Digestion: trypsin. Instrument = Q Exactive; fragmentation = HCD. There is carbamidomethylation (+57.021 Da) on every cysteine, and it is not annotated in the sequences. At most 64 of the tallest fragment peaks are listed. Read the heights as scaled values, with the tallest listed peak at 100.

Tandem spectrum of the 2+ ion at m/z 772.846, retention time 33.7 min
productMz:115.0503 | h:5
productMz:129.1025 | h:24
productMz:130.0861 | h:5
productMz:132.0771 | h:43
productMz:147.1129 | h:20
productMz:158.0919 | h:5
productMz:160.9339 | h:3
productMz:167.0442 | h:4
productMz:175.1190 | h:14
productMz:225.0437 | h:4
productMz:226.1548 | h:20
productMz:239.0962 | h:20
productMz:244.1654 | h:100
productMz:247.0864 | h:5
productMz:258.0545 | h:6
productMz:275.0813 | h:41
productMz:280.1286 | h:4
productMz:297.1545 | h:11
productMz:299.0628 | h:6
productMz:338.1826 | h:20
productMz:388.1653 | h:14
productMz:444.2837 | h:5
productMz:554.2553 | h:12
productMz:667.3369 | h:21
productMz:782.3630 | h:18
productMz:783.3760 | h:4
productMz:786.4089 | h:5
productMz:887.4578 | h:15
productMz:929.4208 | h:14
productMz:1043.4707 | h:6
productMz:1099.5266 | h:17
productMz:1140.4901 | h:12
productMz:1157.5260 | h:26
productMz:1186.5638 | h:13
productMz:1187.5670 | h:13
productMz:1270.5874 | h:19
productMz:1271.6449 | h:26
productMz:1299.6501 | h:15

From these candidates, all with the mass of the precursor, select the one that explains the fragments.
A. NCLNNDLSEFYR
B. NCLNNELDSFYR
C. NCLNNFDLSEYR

C
Matched b and y ions per candidate: 8 for A, 8 for B and 11 for C.

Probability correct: 99%
Identified fragments:
- b2, 275.08
- y9, 1157.53
- y5, 667.34
- y2, 338.18
- y10, 1270.59
- y6, 782.36
- y1, 175.12
- b3, 388.17
- y7, 929.42
- y9-17, 1140.49
- y4, 554.26
- y8, 1043.47
- b2-17, 258.05
- a2, 247.09
- y1-17, 158.09